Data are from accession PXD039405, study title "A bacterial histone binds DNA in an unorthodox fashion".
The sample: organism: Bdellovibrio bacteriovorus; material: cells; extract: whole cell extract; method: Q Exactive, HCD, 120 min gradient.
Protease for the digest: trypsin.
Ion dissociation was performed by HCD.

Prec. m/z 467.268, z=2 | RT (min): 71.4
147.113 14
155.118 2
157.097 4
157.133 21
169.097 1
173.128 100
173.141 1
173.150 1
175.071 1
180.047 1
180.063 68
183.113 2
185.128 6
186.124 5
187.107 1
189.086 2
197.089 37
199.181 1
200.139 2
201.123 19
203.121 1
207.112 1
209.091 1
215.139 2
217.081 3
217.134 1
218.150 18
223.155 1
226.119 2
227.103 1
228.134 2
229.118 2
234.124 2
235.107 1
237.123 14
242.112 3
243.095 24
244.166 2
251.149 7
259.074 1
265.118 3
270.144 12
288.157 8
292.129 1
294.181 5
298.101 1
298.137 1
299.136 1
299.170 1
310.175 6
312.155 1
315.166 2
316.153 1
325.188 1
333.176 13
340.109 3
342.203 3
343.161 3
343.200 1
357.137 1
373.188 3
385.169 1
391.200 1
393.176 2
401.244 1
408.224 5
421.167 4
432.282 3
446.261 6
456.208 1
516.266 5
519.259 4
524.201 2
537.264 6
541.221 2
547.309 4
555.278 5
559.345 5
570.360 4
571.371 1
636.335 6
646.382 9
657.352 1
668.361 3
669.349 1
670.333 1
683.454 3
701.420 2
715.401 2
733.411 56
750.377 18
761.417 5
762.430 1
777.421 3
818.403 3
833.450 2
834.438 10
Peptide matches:
#1 TVSSLLDAK (prob. 99%)
Formula: C40H72N10O15
Calculated monoisotopic mass: 932.5179 Da
Matched intensity: 44%
Cleavages seen: 7 of 8
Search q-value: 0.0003
Protein match: Uncharacterized protein (Bd3761, Q6MH04)
Species: Bdellovibrio bacteriovorus
Measured neutral mass: 932.521 Da
Residues the ladder does not order: T1-V2
Matched peaks:
mz,ion
147.113,y1
169.097,int VS-H2O
173.128,a2
175.071,int SS
183.113,b2-H2O
187.107,int VS
200.139,y2-H2O
201.123,b2
218.150,y2
229.118,int LD
270.144,b3-H2O
288.157,b3
315.166,y3-H2O
316.153,y3-NH3
333.176,y3
342.203,int LLD
408.224,y8-NH3^2
446.261,y4
559.345,y5
646.382,y6
715.401,y7-H2O
733.411,y7